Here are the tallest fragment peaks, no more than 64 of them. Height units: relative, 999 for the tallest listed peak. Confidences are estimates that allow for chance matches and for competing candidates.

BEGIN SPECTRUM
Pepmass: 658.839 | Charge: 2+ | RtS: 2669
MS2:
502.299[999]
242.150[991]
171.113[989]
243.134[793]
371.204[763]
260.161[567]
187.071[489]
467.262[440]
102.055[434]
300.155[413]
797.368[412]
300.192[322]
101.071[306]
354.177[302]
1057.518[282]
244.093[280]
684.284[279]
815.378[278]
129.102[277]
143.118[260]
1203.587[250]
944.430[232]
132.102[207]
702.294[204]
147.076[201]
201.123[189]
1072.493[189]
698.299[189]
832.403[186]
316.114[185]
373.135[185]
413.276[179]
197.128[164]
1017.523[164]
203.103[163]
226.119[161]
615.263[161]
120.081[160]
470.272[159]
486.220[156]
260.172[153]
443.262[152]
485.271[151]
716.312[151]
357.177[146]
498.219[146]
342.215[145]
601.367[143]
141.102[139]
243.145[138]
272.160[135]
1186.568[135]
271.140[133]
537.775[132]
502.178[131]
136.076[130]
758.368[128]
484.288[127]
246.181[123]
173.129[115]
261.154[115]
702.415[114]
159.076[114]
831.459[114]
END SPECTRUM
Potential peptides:
1. IGEGEETVK(+114.04)QL (0.99)
PTMs: a diglycine remnant of ubiquitin on K9 | Calculated mass: 1315.6620 Da | Cleavages seen: 10 of 10 | From protein: EEA1 (eea-1, G5ED80) | Protein's organism: Caenorhabditis elegans | Measured neutral mass: 1315.663 Da | Peptide ends: one end was not made by the enzyme | Stretches of unproven order: none
Annotation:
mz,ion
101.07,Q immonium
102.06,E immonium
132.10,y1
143.12,a2
159.08,internal GE-CO
171.11,b2
173.13,internal TV-CO
187.07,internal GE
201.12,internal TV
242.15,y2-H2O
243.13,y2-NH3
244.09,internal GEG
260.16,y2
272.16,a3
300.16,b3
316.11,internal EGE
342.22,internal VK(+114.04)
357.18,b4
371.20,internal K(+114.04)Q
373.14,internal GEGE
443.26,internal TVK(+114.04)
470.27,internal VK(+114.04)Q
484.29,y3-H2O
485.27,y3-NH3
486.22,b5
502.30,y3
601.37,y4
615.26,b6
698.30,b7-H2O
702.42,y5
716.31,b7
797.37,b8-H2O
815.38,b8
831.46,y6
1017.52,y8
1057.52,b9
1186.57,y10-NH3
1203.59,y10

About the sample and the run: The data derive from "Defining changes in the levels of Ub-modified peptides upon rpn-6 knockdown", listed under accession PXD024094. The sample analysed here came from Caenorhabditis elegans. Recorded for this sample: material: whole worms; genotype: wild type; time: day 5 of adulthood; extract: diGly (K-ε-GG) peptide enrichment; treatment: rpn-6 RNAi. Proteins were proteolysed with trypsin. MS instrument: Q Exactive HF | fragmentation: HCD.